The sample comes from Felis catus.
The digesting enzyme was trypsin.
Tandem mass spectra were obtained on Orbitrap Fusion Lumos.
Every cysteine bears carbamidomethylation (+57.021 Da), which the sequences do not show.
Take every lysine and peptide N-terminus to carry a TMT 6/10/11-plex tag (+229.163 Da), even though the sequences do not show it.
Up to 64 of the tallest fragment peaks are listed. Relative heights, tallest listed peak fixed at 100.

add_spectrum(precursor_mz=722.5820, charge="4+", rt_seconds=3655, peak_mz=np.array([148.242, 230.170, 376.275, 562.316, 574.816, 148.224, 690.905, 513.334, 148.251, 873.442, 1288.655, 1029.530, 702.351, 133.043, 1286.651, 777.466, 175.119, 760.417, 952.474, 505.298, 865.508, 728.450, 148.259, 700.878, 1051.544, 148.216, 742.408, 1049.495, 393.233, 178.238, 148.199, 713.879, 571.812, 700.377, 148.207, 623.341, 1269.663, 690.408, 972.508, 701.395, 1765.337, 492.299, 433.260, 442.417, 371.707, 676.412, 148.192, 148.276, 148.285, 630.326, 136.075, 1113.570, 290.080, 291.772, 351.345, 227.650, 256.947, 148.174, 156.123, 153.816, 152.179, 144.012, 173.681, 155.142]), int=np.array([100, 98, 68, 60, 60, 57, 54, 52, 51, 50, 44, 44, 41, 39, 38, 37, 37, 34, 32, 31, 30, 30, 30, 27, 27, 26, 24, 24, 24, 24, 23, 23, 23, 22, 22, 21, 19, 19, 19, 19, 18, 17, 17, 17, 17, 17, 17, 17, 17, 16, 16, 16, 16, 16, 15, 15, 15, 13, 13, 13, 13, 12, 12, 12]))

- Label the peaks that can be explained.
  376.275 y1, 513.334 y2, 873.442 y5, 972.508 y6, 1029.530 y7, 571.812 y8++, 702.351 y10++, 505.298 b2, 562.316 b3, 760.417 b5, 1049.495 b7, 742.408 b5-H2O, 133.043 C(cam) immonium, 230.170 tag ion

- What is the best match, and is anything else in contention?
  * FQGPTCEM[+15.9949]CQTCLGVCAEHK - very strong, 99%